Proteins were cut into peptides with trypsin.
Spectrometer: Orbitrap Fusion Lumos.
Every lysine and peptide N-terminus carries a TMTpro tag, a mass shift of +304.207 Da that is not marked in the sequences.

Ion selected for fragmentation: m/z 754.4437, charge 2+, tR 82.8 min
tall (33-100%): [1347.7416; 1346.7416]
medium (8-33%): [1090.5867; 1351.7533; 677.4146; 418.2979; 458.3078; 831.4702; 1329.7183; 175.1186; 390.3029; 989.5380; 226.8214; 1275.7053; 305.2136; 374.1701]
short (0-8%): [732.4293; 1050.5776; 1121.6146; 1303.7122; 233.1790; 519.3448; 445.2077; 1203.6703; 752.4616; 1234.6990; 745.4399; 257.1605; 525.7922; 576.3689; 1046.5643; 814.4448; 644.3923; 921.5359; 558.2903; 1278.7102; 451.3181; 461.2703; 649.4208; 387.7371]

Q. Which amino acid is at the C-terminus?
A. It is arginine (R).

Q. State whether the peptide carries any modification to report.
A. Modifications to report: none.

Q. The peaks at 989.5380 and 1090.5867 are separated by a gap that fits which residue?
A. Here the gap is 101.0487, a match for threonine (T) with its residue mass of 101.0477.

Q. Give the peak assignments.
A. y1 (175.1186) | y4 (458.3078) | y7 (831.4702) | y9 (989.5380) | y10 (1090.5867) | b1 (418.2979) | b2 (519.3448) | b3 (576.3689) | b4 (677.4146) | b6 (921.5359) | b7 (1050.5776) | b8 (1121.6146) | b9 (1234.6990) | y2-NH3 (257.1605) | y7-NH3 (814.4448) | a1 (390.3029) | a4 (649.4208) | parent-H2O++ (745.4399) | internal PFE (374.1701) | internal PFEA (445.2077) | internal PFEAL (558.2903) | intact tag (305.2136)

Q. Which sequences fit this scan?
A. ITGTPFEALVR
Est. probability: 99%

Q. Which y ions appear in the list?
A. y1, y4, y7, y9 and y10.

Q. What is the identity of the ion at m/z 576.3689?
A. That peak, m/z 576.3689, is b3: the first 3 residues (ITG), charge 1+.

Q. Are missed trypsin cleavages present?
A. No missed cleavages.

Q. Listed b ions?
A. b1, b2, b3, b4, b6, b7, b8 and b9.